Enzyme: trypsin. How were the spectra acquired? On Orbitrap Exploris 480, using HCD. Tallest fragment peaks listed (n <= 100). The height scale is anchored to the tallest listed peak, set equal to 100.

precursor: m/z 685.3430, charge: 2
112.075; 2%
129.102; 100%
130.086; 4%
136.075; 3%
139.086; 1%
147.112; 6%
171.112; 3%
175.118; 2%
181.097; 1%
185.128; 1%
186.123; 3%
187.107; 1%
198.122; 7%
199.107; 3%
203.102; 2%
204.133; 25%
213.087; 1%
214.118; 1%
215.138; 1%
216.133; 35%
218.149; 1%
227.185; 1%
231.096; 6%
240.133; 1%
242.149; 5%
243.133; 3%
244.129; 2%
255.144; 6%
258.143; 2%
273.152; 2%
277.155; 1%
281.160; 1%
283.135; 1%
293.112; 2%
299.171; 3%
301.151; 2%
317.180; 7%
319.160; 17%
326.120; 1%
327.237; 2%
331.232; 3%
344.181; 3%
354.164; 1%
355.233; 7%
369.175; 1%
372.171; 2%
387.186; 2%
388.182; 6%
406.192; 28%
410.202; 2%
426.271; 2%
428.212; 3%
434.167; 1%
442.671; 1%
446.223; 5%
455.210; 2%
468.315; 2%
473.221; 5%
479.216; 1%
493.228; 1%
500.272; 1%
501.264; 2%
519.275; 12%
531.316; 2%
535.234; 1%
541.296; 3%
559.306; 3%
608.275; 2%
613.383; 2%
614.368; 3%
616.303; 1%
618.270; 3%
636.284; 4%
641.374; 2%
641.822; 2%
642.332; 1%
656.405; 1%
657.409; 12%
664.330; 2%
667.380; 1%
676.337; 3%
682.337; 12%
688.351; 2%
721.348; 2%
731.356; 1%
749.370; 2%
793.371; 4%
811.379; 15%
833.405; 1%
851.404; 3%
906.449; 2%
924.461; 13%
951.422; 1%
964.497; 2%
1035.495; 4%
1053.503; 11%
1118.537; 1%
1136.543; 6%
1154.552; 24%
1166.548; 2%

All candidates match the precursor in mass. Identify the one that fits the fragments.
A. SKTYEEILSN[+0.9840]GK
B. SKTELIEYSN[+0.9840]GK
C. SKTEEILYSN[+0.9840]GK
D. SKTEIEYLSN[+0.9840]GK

D fits best.

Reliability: near certain
Peak annotations:
129.102 y1-H2O
130.086 y1-NH3
136.075 Imm-Y
147.112 y1
186.123 y2-H2O
187.107 y2-NH3
198.122 b2-H2O
199.107 b2-NH3
203.102 int. TE-CO
204.133 y2
213.087 int. TE-H2O
215.138 int. EI-CO
216.133 b2
231.096 int. TE
243.133 int. EI
277.155 int. YL
293.112 int. EY
299.171 b3-H2O
301.151 y3-H2O
317.180 b3
319.160 y3
344.181 int. TEI
388.182 y4-H2O
406.192 y4
428.212 b4-H2O
446.223 b4
473.221 int. TEIE
493.228 int. EYLS
501.264 y5-H2O
519.275 y5
535.234 int. EIEY
541.296 b5-H2O
559.306 b5
641.822 y11²⁺
664.330 y6-H2O
676.337 prec-H2O²⁺
682.337 y6
688.351 b6
793.371 y7-H2O
811.379 y7
833.405 b7-H2O
851.404 b7
906.449 y8-H2O
924.461 y8
964.497 b8
1035.495 y9-H2O
1053.503 y9
1136.543 y10-H2O
1154.552 y10
1166.548 b10